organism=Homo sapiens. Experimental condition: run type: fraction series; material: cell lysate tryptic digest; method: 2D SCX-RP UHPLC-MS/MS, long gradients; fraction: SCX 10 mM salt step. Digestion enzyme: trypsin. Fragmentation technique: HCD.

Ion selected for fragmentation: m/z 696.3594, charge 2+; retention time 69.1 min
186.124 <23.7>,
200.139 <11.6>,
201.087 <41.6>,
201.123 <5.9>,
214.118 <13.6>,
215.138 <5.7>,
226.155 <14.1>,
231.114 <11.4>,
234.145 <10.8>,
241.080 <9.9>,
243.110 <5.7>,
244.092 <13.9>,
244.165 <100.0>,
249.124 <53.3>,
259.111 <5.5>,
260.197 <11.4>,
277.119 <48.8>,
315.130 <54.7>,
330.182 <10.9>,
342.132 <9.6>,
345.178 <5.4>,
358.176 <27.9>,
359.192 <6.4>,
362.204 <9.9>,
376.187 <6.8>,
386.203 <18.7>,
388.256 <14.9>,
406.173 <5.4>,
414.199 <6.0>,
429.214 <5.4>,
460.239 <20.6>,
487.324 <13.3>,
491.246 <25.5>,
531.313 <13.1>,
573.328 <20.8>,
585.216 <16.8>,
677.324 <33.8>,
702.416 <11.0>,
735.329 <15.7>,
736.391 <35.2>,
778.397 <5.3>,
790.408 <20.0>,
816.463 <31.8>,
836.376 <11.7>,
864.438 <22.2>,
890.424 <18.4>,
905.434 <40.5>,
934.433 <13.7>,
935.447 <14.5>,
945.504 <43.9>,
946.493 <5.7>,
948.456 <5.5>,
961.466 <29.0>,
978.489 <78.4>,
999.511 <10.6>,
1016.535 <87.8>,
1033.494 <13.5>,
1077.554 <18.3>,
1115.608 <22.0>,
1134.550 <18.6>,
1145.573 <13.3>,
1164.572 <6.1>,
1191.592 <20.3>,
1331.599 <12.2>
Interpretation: EFVAQ[+0.9840]NNTVQIK - 98%
Intensity explained: 34%; Precursor neutral mass: 1390.704 Da; Stretches of unproven order: E1-F2, N7-T8, I11-K12
Peak labels:
186.124 <23.7> n/a,
200.139 <11.6> n/a,
201.087 <41.6> n/a,
201.123 <5.9> n/a,
214.118 <13.6> n/a,
215.138 <5.7> n/a,
226.155 <14.1> n/a,
231.114 <11.4> n/a,
234.145 <10.8> n/a,
241.080 <9.9> n/a,
243.110 <5.7> n/a,
244.092 <13.9> n/a,
244.165 <100.0> n/a,
249.124 <53.3> a2,
259.111 <5.5> b2-18,
260.197 <11.4> y2,
277.119 <48.8> b2,
315.130 <54.7> AQ[+0.9840]N internal,
330.182 <10.9> n/a,
342.132 <9.6> n/a,
345.178 <5.4> n/a,
358.176 <27.9> b3-18,
359.192 <6.4> n/a,
362.204 <9.9> n/a,
376.187 <6.8> b3,
386.203 <18.7> n/a,
388.256 <14.9> y3,
406.173 <5.4> n/a,
414.199 <6.0> VAQ[+0.9840]N internal,
429.214 <5.4> b4-18,
460.239 <20.6> n/a,
487.324 <13.3> y4,
491.246 <25.5> n/a,
531.313 <13.1> n/a,
573.328 <20.8> n/a,
585.216 <16.8> n/a,
677.324 <33.8> n/a,
702.416 <11.0> y6,
735.329 <15.7> n/a,
736.391 <35.2> n/a,
778.397 <5.3> n/a,
790.408 <20.0> n/a,
816.463 <31.8> y7,
836.376 <11.7> n/a,
864.438 <22.2> n/a,
890.424 <18.4> n/a,
905.434 <40.5> n/a,
934.433 <13.7> n/a,
935.447 <14.5> n/a,
945.504 <43.9> y8,
946.493 <5.7> n/a,
948.456 <5.5> n/a,
961.466 <29.0> n/a,
978.489 <78.4> n/a,
999.511 <10.6> y9-17,
1016.535 <87.8> y9,
1033.494 <13.5> n/a,
1077.554 <18.3> n/a,
1115.608 <22.0> y10,
1134.550 <18.6> n/a,
1145.573 <13.3> n/a,
1164.572 <6.1> n/a,
1191.592 <20.3> n/a,
1331.599 <12.2> n/a